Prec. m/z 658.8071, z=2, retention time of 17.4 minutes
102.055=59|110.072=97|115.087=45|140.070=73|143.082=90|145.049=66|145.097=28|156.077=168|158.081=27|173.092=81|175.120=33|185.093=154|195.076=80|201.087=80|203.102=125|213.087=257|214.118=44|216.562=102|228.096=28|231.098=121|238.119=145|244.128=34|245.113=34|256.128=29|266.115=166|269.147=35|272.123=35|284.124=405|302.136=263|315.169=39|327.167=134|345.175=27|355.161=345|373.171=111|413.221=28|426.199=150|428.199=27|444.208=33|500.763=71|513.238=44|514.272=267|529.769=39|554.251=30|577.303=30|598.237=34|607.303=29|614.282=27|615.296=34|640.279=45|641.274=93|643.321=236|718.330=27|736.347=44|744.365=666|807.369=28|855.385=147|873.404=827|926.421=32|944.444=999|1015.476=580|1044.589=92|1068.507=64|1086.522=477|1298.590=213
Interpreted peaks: y1 +H 156.08, y3 +RT 413.22, y4 +T 514.27, y5 +E 643.32, y6 +T 744.37, y7 +E 873.40, y8 +A 944.44, y9 +A 1015.48, y10 +A 1086.52, b2 +ET 231.10, b3 +A 302.14, b4 +A 373.17, b5 +A 444.21, y7-H2O 855.39, y7-H2O²⁺ 428.20, y8-H2O 926.42, y10-H2O 1068.51, b2-H2O 213.09, b3-H2O 284.12, b4-H2O 355.16, b5-H2O 426.20, a1 102.06, a2 203.10, a4 345.18, internal AA-CO 115.09, internal AA 143.08, internal TA-CO 145.10, internal TA 173.09, internal AE 201.09, internal AAA 214.12, internal TAA 244.13, internal AAE 272.12, imm. H 110.07
Best match: ETAAAETETRTH (confident, 99%)
Modified residues: none
Chemical formula: C52H85N17O23
Precursor mass error: -0.6 ppm
Matched intensity: 77%
Bonds covered: 9 of 11
Source protein: Neurosecretory protein VGF (VGF, O15240)
Taxon: Homo sapiens
Observed mass: 1315.600 Da

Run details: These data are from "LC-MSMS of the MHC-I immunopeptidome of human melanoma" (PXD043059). The sample under study is from Homo sapiens. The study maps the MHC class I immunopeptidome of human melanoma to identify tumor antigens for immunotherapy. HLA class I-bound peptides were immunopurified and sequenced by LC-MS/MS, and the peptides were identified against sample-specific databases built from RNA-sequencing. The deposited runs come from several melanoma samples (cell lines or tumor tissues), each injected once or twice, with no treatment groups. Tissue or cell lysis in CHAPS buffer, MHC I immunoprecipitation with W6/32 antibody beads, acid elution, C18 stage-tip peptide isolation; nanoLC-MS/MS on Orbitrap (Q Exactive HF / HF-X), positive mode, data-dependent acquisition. No enzymatic digestion preceded the measurement of these peptides.